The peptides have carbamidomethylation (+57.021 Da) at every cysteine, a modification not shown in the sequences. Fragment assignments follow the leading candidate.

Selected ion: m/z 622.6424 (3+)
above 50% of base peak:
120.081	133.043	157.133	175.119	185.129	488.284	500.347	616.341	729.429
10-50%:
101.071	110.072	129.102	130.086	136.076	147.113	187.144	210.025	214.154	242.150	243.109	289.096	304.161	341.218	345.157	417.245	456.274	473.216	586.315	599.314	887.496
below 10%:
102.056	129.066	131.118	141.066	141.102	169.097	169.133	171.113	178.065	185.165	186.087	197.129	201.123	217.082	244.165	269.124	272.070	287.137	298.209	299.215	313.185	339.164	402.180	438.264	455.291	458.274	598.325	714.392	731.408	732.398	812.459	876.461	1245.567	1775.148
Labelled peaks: 175.119 [y1 +R], 304.161 [y2 +E], 417.245 [y3 +I], 488.284 [y4 +A], 616.341 [y5 +Q], 729.429 [y6 +L], 876.461 [y7 +M[Oxidation]], 185.129 [b2 +AL], 345.157 [b3 +C], 473.216 [b4 +Q], 287.137 [y2-NH3], 598.325 [y5-H2O], 599.314 [y5-NH3], 812.459 [y7-CH4SO], 157.133 [a2], 313.185 [internal LQA], 402.180 [internal LCQ], 101.071 [Imm-Q], 102.056 [Imm-E], 133.043 [Imm-C(cam)]
Candidates:
1) ALCQITDSTM[Oxidation]LQAIER [very high]
PTMs: oxidation on M10; Theoretical neutral mass: 1864.9023 Da; Matched intensity: 48%; Protein match: Coatomer subunit gamma-1 (COPG1, Q9Y678); Residues: 127-142; Protein's organism: Homo sapiens; Neutral mass: 1864.905 Da

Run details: Sample origin: Homo sapiens. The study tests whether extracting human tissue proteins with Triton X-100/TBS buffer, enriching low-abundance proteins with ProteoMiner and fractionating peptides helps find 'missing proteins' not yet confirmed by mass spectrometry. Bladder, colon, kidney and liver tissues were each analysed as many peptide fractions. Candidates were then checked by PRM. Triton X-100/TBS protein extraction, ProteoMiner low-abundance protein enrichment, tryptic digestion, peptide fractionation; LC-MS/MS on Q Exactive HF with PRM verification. Conditions of this sample: material: colon tissue; method: LC-MS/MS, Q Exactive HF. Enzyme used for proteolysis: trypsin. Peptides were fragmented with HCD.